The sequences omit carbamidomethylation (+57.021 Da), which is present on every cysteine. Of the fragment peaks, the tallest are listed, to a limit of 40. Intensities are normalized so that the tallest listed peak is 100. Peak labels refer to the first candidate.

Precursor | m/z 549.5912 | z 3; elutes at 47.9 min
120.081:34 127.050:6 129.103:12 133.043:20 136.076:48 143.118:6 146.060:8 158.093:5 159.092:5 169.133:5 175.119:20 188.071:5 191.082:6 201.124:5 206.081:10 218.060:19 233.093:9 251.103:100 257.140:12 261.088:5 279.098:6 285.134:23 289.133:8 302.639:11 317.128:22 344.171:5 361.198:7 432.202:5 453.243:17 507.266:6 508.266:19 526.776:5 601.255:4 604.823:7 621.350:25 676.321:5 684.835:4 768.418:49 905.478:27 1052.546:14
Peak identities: 175.119 -> y1 | 361.198 -> y2 | 508.266 -> y3 | 621.350 -> y4 | 768.418 -> y5 | 905.478 -> y6 | 453.243 -> y6^2 | 1052.546 -> y7 | 526.776 -> y7^2 | 604.823 -> y9^2 | 684.835 -> y10^2 | 279.098 -> b2 | 158.093 -> y1-NH3 | 344.171 -> y2-NH3 | 676.321 -> y10-NH3^2 | 261.088 -> b2-H2O | 251.103 -> a2 | 218.060 -> int. CG | 257.140 -> int. FH-CO | 285.134 -> int. FH | 317.128 -> int. CGV | 432.202 -> int. FHF | 120.081 -> immonium F | 133.043 -> immonium C(cam) | 136.076 -> immonium Y | 159.092 -> immonium W
Potential peptides:
1. DYCGVFHFIFWR (99%)
Mass error: +1.1 ppm | Intensity explained: 83% | Backbone bonds with an ion: 9 of 11 | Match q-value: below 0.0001 | Precursor neutral mass: 1645.752 Da | Order not fixed by the main ion series: D1-Y2, G4-V5

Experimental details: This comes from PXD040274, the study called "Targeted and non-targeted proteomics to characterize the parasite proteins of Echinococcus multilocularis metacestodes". This sample is of Echinococcus multilocularis origin. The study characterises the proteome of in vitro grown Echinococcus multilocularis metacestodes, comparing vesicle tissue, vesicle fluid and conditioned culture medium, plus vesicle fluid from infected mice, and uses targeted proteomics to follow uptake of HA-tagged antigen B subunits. Recorded for this sample: material: metacestode vesicle tissue; method: nanoLC C18, Q Exactive, data-dependent label-free. The proteins were cleaved with trypsin. MS/MS fragmentation: HCD.